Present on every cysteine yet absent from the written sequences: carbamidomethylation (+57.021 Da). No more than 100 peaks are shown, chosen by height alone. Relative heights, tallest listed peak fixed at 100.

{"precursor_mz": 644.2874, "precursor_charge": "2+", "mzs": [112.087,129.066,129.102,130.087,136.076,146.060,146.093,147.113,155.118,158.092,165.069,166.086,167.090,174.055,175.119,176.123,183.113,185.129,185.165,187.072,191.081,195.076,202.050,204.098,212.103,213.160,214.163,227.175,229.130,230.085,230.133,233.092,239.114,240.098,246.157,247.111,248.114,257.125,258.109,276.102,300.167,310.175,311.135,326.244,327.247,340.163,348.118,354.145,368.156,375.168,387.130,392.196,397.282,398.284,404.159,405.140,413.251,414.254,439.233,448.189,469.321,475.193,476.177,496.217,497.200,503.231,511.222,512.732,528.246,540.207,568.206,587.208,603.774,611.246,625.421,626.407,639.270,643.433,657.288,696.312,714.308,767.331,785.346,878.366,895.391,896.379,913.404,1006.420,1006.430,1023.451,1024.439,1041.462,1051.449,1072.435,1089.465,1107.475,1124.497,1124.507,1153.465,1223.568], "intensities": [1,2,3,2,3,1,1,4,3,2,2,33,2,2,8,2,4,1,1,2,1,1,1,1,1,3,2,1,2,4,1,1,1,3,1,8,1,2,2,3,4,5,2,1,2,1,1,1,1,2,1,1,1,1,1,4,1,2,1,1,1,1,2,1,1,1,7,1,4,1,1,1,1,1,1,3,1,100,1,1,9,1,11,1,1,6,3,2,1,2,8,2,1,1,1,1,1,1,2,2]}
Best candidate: VM[Oxidation]QQAGEW[Dioxidation]YK
P(correct): 90%
Lower-ranked matches: none in contention
PTMs: oxidation on M2 and dioxidation on W8; Calculated mass: 1286.5601 Da; Bonds covered: 8 of 9; Neutral mass: 1286.560 Da; Residues whose order the peaks leave open: V1-M2
Explained peaks:
129.102 y1-H2O
130.087 y1-NH3
136.076 Imm-Y
147.113 y1
183.113 b2-CH4SO
240.098 AGE-H2O internal
247.111 b2
248.114 b2 isotope
257.125 QAG internal
258.109 AGE internal
310.175 y2
375.168 b3
387.130 GEW[Dioxidation]-H2O internal
404.159 M[Oxidation]QQ internal
405.140 GEW[Dioxidation] internal
439.233 b4-CH4SO
475.193 M[Oxidation]QQA internal
476.177 AGEW[Dioxidation] internal
503.231 b4
511.222 y3-NH3
528.246 y3
568.206 GEW[Dioxidation]Y internal
657.288 y4
714.308 y5
767.331 y6-H2O
785.346 y6
895.391 y7-H2O
896.379 y7-NH3
913.404 y7
1023.451 y8-H2O
1024.439 y8-NH3
1041.462 y8
1124.497 y9-CH4SO

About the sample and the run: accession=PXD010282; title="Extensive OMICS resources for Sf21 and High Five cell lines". Species listed for the study: Spodoptera frugiperda and Trichoplusia ni. Experimental condition: strain: Sf21; material: cells; extract: tryptic peptides, high pH reversed-phase prefractionated; method: MaxQuant Andromeda peak list, HCD FTMS. Enzyme: trypsin. Multiply charged fragments may be listed at their singly charged m/z, since the data were charge-deconvoluted.